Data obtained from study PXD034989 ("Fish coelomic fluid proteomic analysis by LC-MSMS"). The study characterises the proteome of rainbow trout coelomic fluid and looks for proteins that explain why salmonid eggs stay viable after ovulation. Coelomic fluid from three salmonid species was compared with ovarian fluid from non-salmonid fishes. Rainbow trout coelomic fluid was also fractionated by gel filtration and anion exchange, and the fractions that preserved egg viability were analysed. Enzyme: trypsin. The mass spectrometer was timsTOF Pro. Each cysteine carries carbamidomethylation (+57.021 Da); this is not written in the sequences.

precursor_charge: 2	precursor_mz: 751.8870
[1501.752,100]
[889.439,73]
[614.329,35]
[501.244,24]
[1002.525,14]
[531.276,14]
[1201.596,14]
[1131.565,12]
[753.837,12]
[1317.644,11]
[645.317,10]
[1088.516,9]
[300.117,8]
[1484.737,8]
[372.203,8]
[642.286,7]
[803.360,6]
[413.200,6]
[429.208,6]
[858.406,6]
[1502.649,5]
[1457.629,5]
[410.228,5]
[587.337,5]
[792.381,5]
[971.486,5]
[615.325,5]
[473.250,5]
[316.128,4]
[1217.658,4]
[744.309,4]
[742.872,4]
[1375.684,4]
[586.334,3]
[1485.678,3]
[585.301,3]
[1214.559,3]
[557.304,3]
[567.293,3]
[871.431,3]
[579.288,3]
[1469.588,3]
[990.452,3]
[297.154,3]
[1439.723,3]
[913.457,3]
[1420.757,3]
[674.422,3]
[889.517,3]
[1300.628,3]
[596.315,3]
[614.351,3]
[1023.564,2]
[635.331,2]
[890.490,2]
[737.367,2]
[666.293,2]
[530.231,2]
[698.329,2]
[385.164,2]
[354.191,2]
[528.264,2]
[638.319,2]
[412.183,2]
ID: GKWEIPFNPADTK [confident, 99%]
Theoretical neutral mass: 1501.7565 Da; Intensity explained: 46%; Bond coverage: 7 of 12; Neutral mass: 1501.759 Da
Assigned peaks: 316.128: internal WE; 354.191: b3-H2O; 372.203: b3; 473.250: a4; 501.244: b4; 531.276: y5; 557.304: internal KWEI; 586.334: a5; 596.315: b5-H2O; 614.329: b5; 642.286: internal PFNPAD; 645.317: y6; 742.872: p-H2O 2+; 792.381: y7; 871.431: y8-H2O; 889.439: y8; 1002.525: y9; 1131.565: y10; 1300.628: y11-NH3; 1317.644: y11